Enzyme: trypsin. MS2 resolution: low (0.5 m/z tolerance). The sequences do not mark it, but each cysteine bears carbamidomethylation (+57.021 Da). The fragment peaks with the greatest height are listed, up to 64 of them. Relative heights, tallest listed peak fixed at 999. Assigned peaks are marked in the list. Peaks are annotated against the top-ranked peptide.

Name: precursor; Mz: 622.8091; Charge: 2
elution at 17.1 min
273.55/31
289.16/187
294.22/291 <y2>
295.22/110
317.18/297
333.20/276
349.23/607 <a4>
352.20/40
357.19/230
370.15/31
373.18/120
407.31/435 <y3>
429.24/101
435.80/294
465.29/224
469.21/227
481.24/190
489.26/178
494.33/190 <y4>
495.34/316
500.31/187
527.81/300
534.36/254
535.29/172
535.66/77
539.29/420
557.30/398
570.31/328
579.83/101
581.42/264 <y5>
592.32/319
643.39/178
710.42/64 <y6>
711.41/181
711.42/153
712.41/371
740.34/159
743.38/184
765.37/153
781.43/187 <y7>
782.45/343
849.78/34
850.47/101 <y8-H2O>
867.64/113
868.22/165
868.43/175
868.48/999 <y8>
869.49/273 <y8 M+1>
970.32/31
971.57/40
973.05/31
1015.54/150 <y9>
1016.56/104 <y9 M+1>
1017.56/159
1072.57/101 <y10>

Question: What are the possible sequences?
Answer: ATGFSAESSLFK
P(correct): 0.99
Alternative assignments: none close